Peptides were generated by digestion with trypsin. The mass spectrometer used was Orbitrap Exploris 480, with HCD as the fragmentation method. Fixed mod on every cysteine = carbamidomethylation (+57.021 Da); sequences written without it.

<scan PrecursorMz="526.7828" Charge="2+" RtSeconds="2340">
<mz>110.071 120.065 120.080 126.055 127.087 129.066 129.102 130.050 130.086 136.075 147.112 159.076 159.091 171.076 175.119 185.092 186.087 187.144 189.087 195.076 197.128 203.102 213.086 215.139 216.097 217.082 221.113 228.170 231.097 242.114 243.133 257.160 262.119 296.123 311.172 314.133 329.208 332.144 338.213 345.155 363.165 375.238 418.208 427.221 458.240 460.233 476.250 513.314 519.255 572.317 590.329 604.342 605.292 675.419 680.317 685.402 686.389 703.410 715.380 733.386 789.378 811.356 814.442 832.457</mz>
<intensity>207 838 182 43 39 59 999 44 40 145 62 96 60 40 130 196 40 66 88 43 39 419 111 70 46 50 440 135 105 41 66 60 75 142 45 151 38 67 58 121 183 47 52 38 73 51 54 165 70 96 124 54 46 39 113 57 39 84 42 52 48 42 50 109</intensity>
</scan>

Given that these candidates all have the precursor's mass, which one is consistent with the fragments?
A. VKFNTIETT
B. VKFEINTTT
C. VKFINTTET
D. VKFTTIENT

Option A, VKFNTIETT.

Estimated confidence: 0.98
Peak identities: 120.065 = y1; 120.080 = Imm-F; 203.102 = y2-H2O; 221.113 = y2; 228.170 = b2; 332.144 = y3-H2O; 345.155 = internal FNT-H2O; 363.165 = internal FNT; 375.238 = b3; 476.250 = internal FNTI; 572.317 = b5-H2O; 590.329 = b5; 675.419 = a6; 685.402 = b6-H2O; 686.389 = b6-NH3; 703.410 = b6; 814.442 = b7-H2O; 832.457 = b7